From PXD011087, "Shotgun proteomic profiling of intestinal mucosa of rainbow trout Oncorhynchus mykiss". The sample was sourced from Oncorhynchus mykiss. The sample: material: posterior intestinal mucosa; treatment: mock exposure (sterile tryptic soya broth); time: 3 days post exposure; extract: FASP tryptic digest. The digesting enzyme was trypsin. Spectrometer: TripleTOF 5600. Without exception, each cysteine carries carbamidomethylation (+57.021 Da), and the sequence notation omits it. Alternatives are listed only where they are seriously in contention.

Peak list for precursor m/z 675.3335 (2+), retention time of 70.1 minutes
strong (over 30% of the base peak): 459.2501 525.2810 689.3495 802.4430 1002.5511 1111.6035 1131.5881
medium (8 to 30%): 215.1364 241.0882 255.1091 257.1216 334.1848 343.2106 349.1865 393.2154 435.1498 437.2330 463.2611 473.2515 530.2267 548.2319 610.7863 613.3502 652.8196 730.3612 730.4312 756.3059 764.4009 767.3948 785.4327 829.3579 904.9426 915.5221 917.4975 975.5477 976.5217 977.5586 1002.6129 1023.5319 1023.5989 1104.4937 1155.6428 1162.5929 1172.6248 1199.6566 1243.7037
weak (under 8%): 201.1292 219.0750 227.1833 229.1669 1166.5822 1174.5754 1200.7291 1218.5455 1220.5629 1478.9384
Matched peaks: 459.2501 is y3, 689.3495 is y5, 802.4430 is y6, 915.5221 is y7, 1002.5511 is y8, 1131.5881 is y9, 219.0750 is b2, 435.1498 is b4, 548.2319 is b5, 393.2154 is y6-NH3++, 530.2267 is b5-H2O
Best match: SMESLIMVFHR
Match confidence: 90%
Runners-up: nothing close
Monoisotopic mass: 1348.6632 Da | Error: -7.9 ppm | Measured neutral mass: 1348.652 Da